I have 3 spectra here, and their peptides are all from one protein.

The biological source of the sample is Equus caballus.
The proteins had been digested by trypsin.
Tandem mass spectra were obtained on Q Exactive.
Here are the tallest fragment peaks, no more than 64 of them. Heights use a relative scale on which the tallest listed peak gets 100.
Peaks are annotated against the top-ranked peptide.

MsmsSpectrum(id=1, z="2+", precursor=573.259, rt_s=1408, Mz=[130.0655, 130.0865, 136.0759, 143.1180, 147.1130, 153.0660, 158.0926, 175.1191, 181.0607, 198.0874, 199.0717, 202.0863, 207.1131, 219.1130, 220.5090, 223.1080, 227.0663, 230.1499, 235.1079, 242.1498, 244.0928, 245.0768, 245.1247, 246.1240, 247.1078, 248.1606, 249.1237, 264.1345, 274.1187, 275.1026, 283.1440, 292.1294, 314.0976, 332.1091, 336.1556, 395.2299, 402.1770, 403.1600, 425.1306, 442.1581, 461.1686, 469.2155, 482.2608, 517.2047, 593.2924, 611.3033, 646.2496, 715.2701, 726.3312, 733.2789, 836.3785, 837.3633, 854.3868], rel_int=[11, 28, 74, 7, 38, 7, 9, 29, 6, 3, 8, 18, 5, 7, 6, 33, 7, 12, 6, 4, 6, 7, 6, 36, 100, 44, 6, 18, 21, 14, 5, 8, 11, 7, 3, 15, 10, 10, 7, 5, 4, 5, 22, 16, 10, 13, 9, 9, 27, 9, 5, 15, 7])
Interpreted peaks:
  147.11 y1
  248.16 y2
  395.23 y3
  482.26 y4
  611.30 y5
  726.33 y6
  854.39 y7
  292.13 b2
  130.09 y1-NH3
  230.15 y2-H2O
  593.29 y5-H2O
  836.38 y7-H2O
  837.36 y7-NH3
  274.12 b2-H2O
  275.10 b2-NH3
  402.18 b3-H2O
  403.16 b3-NH3
  517.20 b4-H2O
  646.25 b5-H2O
  733.28 b6-H2O
  264.13 a2
  207.11 SF-CO internal
  227.07 DE-H2O internal
  235.11 SF internal
  244.09 QD internal
  245.08 DE internal
  249.12 FT internal
  314.10 DES-H2O internal
  332.11 DES internal
  336.16 SFT internal
  136.08 immonium Y
Best hit: QYQDESFTK 99%

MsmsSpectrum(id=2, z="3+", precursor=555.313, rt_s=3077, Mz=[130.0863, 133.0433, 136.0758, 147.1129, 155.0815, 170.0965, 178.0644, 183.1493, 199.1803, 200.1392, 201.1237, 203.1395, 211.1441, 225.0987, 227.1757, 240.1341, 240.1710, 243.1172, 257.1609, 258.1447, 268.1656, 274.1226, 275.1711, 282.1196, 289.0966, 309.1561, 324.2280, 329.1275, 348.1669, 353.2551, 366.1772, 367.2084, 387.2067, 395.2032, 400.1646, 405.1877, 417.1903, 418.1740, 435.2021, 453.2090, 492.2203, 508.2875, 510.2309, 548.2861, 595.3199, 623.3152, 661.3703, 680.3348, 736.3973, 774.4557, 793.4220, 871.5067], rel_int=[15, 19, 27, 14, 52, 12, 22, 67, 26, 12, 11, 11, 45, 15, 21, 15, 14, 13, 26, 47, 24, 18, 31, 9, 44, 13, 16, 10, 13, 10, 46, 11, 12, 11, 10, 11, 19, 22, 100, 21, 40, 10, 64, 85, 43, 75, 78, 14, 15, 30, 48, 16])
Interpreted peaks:
  147.11 y1
  275.17 y2
  435.20 y3
  548.29 y4
  661.37 y5
  774.46 y6
  871.51 y7
  366.18 b3
  453.21 b4
  510.23 b5
  623.32 b6
  736.40 b7
  793.42 b8
  130.09 y1-NH3
  257.16 y2-H2O
  258.14 y2-NH3
  417.19 y3-H2O
  418.17 y3-NH3
  348.17 b3-H2O
  492.22 b5-H2O
  201.12 a2
  595.32 a6
  155.08 GP internal
  183.15 PL-CO internal
  199.18 LI-CO internal
  211.14 PL internal
  225.10 HS internal
  227.18 LI internal
  268.17 IGP internal
  274.12 IC(cam) internal
  282.12 HSG internal
  289.10 C(cam)Q internal
  324.23 PLL internal
  387.21 LIC(cam) internal
  395.20 IHSG internal
  133.04 immonium C(cam)
Best hit: DIHSGLIGPLLIC(cam)QK 99%

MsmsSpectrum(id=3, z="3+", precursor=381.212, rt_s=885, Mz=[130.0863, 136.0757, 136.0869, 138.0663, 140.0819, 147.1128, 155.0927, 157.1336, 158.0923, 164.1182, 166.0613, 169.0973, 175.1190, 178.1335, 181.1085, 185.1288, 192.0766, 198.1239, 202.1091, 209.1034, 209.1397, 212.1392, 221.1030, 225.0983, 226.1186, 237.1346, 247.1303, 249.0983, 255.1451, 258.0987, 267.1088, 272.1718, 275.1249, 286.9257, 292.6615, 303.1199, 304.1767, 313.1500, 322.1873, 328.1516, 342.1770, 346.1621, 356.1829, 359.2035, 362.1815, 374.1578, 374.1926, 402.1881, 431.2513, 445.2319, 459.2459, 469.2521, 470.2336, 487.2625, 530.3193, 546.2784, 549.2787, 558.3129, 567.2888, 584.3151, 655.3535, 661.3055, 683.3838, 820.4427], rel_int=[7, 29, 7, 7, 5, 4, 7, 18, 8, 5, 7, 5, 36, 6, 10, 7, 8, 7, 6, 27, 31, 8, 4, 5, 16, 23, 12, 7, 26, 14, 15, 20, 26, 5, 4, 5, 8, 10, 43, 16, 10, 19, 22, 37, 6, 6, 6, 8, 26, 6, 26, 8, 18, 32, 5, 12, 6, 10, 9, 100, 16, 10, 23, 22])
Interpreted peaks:
  175.12 y1
  272.17 y2
  359.20 y3
  487.26 y4
  584.32 y5
  292.66 y5 2+
  683.38 y6
  820.44 y7
  185.13 b2
  322.19 b3
  459.25 b4
  558.31 b5
  158.09 y1-NH3
  255.15 y2-NH3
  342.18 y3-NH3
  469.25 y4-H2O
  470.23 y4-NH3
  567.29 y5-NH3
  304.18 b3-H2O
  157.13 a2
  431.25 a4
  530.32 a5
  181.11 AH-CO internal
  198.12 PQ-CO internal
  209.10 AH internal
  209.14 HV-CO internal
  226.12 PQ internal
  237.13 HV internal
  247.13 HH-CO internal
  275.12 HH internal
  313.15 PQS internal
  346.16 AHH internal
  374.19 HHV internal
  445.23 AHHV internal
Best hit: LAHHVPQSPR 99%

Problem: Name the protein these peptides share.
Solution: Coagulation factor V (F5, F7DZ01).